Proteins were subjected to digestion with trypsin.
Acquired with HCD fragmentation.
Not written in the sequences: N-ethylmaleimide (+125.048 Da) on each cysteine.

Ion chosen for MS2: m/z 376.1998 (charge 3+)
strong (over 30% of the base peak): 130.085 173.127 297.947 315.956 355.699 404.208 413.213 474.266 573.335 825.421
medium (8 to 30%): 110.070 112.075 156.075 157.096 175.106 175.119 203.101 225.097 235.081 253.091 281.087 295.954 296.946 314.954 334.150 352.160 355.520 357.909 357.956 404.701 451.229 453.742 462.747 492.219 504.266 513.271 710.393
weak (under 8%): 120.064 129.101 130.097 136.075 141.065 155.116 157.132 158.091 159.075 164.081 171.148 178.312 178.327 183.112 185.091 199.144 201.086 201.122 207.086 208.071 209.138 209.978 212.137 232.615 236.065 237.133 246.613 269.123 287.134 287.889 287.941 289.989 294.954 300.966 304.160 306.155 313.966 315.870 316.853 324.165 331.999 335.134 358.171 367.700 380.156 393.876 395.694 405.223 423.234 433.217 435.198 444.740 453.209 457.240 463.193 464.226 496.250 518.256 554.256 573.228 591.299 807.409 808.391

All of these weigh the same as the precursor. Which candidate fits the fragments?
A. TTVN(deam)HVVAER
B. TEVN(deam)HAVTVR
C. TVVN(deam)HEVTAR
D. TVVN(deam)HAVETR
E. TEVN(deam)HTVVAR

Candidate A. Matched b and y ions per candidate: 12 for A, 2 for B, 3 for C, 3 for D and 2 for E.

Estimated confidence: secure
Interpreted peaks: {"175.119": "y1", "304.160": "y2", "474.266": "y4", "573.335": "y5", "710.393": "y6", "355.699": "y6++", "825.421": "y7", "413.213": "y7++", "462.747": "y8++", "513.271": "y9++", "203.101": "b2", "554.256": "b5", "158.091": "y1-NH3", "287.134": "y2-NH3", "358.171": "y3-NH3", "457.240": "y4-NH3", "807.409": "y7-H2O", "808.391": "y7-NH3", "404.208": "y7-H2O++", "404.701": "y7-NH3++", "453.742": "y8-H2O++", "504.266": "y9-H2O++", "185.091": "b2-H2O", "175.106": "a2", "171.148": "int VV-CO", "173.127": "int TV-CO", "183.112": "int TV-H2O", "199.144": "int VV", "201.086": "int AE", "201.122": "int TV", "209.138": "int HV-CO", "225.097": "int N(deam)H-CO", "237.133": "int HV", "253.091": "int N(deam)H", "352.160": "int VN(deam)H", "451.229": "int VN(deam)HV", "453.209": "int TVN(deam)H", "110.070": "imm(H)"}